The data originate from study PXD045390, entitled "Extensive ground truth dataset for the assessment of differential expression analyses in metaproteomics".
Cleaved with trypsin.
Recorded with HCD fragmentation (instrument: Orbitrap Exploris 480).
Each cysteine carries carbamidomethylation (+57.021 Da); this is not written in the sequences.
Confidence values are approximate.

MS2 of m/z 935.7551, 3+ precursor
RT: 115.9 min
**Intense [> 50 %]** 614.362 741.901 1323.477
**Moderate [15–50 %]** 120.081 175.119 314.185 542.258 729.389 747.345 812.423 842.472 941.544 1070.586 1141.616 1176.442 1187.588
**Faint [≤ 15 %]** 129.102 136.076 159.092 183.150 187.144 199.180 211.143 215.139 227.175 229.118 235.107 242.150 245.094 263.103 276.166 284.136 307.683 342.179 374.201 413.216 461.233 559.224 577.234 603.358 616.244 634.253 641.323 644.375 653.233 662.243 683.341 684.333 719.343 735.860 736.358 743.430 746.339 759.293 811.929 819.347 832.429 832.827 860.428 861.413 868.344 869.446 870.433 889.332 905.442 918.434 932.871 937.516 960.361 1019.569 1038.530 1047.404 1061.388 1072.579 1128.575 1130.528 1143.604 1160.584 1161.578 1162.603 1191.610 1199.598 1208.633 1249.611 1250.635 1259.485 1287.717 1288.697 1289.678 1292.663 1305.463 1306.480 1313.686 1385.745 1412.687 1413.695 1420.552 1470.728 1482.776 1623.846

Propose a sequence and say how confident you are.
FDGDTDTHASEM[Oxidation]PPFAEVLDPLQTR (99%)

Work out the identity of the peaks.
* 175.119 = y1
* 276.166 = y2
* 614.362 = y5
* 307.683 = y5²⁺
* 729.389 = y6
* 842.472 = y7
* 941.544 = y8
* 1070.586 = y9
* 1141.616 = y10
* 1288.697 = y11
* 1385.745 = y12
* 1482.776 = y13
* 741.901 = y13²⁺
* 263.103 = b2
* 889.332 = b8
* 960.361 = b9
* 1047.404 = b10
* 1176.442 = b11
* 1323.477 = b12
* 662.243 = b12²⁺
* 759.293 = b14²⁺
* 832.827 = b15²⁺
* 868.344 = b16²⁺
* 932.871 = b17²⁺
* 245.094 = b2-H2O
* 1259.485 = b12-CH4SO
* 1305.463 = b12-H2O
* 653.233 = b12-H2O²⁺
* 235.107 = a2
* 183.150 = int. PL-CO
* 211.143 = int. PL
* 229.118 = int. EV
* 242.150 = int. LQ
* 342.179 = int. PPF
* 413.216 = int. PPFA
* 542.258 = int. PPFAE
* 120.081 = immonium F

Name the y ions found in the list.
y1, y2, y5, y6, y7, y8, y9, y10, y11, y12 and y13.